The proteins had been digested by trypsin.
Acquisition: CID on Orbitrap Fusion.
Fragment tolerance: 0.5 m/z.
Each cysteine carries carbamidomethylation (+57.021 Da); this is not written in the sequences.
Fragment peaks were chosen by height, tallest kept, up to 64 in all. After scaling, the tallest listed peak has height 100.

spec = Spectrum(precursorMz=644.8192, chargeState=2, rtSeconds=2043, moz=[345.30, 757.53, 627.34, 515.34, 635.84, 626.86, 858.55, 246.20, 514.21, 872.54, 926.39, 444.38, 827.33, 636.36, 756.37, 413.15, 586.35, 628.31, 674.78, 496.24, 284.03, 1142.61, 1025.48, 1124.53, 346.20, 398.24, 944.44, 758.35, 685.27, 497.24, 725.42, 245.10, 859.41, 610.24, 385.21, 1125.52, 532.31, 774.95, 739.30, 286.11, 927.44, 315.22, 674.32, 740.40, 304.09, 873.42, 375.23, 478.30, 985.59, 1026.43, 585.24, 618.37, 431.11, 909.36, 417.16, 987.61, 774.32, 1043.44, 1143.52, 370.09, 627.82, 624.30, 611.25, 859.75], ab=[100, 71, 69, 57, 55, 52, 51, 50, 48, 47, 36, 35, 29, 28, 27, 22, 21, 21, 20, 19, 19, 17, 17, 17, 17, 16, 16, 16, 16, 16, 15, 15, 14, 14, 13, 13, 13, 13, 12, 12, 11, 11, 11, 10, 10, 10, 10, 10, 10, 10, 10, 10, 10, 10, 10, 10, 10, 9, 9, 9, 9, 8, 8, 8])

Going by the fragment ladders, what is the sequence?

Converting the precursor at m/z 644.8192 (2+) to neutral mass gives 1287.624 Da.

From a start of water plus a proton (19.018), the y ions read from the C-terminal end:
y2 246.20: +227.18 = perhaps A + R, or K/Q + V, or L/I + N (order unknown)
y3 345.30: +99.10 = V
y4 444.38: +99.08 = V
y5 515.34: +70.96 = A
y6 586.35: +71.01 = A
y8 757.53: +171.18 = perhaps G + N (order unknown)
y9 858.55: +101.02 = T
y10 987.61: +129.06 = E
From the final y ion to the full peptide (MH+): 301.02 = perhaps D + W (order unknown)

Beginning at a proton (1.007), read the b ions from the N-terminus:
b? 431.11: +430.10 = a gap, not read here
b? 532.31: +101.20 = T
b? 774.32: +242.01 = perhaps E + L/I, or K/Q + N (order unknown)
b? 944.44: +170.12 = perhaps A + V, or G + L/I (order unknown)
b? 1043.44: +99.00 = V
b? 1142.61: +99.17 = V
Whole peptide (MH+, less water) minus the last b ion: 128.01 = K/Q

What the steps support is <301.02>ET<171.18>AAVVV(K/Q); they leave the rest open.

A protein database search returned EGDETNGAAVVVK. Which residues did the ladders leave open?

EGD accounts for the 301.02 gap (calc. 301.091).
NG accounts for the 171.18 gap (calc. 171.064).
The peptide's calculated mass is 1287.631 Da.

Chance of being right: 0.99
Assignments: 246.20 is y(2), 284.03 is b(3)-H2O, 345.30 is y(3), 413.15 is b(4)-H2O, 431.11 is b(4), 444.38 is y(4), 514.21 is b(5)-H2O, 515.34 is y(5), 532.31 is b(5), 586.35 is y(6), 635.84 is parent-H2O^2, 685.27 is b(7)-H2O, 756.37 is b(8)-H2O, 757.53 is y(8), 758.35 is y(8) isotope, 774.32 is b(8), 827.33 is b(9)-H2O, 858.55 is y(9), 859.41 is y(9) isotope, 926.39 is b(10)-H2O, 944.44 is b(10), 987.61 is y(10), 1025.48 is b(11)-H2O, 1026.43 is b(11)-H2O isotope, 1043.44 is b(11), 1124.53 is b(12)-H2O, 1142.61 is b(12), 1143.52 is b(12) isotope